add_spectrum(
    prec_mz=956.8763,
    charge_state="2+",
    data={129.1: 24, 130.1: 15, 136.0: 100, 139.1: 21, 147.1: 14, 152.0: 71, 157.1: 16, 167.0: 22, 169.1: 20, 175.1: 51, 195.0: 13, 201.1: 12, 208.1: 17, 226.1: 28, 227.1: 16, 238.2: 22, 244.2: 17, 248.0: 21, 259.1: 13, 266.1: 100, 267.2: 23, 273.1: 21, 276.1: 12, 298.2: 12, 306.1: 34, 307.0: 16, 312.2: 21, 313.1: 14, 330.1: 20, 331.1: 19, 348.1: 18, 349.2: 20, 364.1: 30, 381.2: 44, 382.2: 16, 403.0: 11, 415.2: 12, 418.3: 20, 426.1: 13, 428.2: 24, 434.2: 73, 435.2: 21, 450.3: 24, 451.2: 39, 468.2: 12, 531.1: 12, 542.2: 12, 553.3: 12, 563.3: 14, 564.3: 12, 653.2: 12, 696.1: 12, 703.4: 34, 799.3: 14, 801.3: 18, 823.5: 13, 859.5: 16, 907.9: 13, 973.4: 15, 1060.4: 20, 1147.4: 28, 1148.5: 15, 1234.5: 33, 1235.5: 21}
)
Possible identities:
1. S(+79.97)PVDSLSSSSSSYDGSDR [high, 98%]
Error: +0.5 ppm
Intensity explained: 47%
From protein: Myocyte-specific enhancer factor 2A (Mef2a, Q60929)
Species: Mus musculus
Precursor neutral mass: 1911.738 Da
Ion assignments:
136.0 → immonium Y
157.1 → y1-H2O
167.0 → b2-H3PO4
175.1 → y1
266.1 → b3-H3PO4
273.1 → y2-NH3
364.1 → b3
381.2 → b4-H3PO4
382.2 → b4-H3PO4 iso1
434.2 → y4
435.2 → y4 iso1
451.2 → a4
468.2 → b5-H3PO4
799.3 → y7
907.9 → precursor-H3PO4(2+)
973.4 → y9
1060.4 → y10
1147.4 → y11
1148.5 → y11 iso1
1234.5 → y12
1235.5 → y12 iso1

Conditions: Sample source (organism): Mus musculus. Spectra were acquired on Orbitrap Fusion Lumos. Fragment masses are of low resolution, good to about 0.5 m/z.